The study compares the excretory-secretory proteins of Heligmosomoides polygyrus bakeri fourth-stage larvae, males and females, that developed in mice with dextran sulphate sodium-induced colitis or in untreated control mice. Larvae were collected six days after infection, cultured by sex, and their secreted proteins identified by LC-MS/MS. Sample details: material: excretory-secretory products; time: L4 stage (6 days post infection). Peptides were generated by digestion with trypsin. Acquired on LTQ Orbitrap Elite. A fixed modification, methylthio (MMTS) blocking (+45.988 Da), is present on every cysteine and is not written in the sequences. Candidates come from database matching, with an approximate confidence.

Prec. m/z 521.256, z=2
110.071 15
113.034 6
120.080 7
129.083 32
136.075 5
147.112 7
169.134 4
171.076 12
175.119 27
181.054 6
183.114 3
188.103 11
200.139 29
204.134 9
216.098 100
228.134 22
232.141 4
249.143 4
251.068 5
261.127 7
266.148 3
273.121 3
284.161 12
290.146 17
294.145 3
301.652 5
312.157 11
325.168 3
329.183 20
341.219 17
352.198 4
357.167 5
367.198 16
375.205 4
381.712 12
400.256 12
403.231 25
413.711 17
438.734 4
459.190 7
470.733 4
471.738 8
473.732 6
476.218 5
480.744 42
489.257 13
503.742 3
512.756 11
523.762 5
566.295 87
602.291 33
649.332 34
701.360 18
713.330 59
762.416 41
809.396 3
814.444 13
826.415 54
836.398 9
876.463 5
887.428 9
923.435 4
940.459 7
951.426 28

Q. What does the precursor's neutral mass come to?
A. (m/z − 1.00728) × 2 = 1040.497 Da.

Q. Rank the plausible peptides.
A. TNLM(ox)YLDR (0.99)

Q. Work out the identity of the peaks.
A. {"175.119": "y1+", "290.146": "y2+", "403.231": "y3+", "566.295": "y4+", "713.330": "y5+", "357.167": "y5++", "826.415": "y6+", "413.711": "y6++", "940.459": "y7+", "470.733": "y7++", "216.098": "b2+", "329.183": "b3+", "476.218": "b4+", "273.121": "y2-NH3+", "649.332": "y5-CH4SO+", "325.168": "y5-CH4SO++", "762.416": "y6-CH4SO+", "381.712": "y6-CH4SO++", "876.463": "y7-CH4SO+", "923.435": "y7-NH3+", "438.734": "y7-CH4SO++", "312.157": "b3-NH3+", "459.190": "b4-NH3+", "188.103": "a2+", "489.257": "prec-CH4SO++", "200.139": "internal NL-CO", "228.134": "internal NL", "261.127": "internal LM(ox)", "136.075": "Imm-Y"}

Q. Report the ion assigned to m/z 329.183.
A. The peak at m/z 329.183 is assigned to b3+, which represents the first 3 residues (TNL), charge 1+.

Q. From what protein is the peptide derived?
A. SGNH domain-containing protein (HPBE_LOCUS4398, A0A3P7WJ20), residues 289 to 296.

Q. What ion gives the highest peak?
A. Ion b2+ is the peak at m/z 216.098: the first 2 residues (TN), charge 1+.

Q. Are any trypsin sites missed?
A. There are none.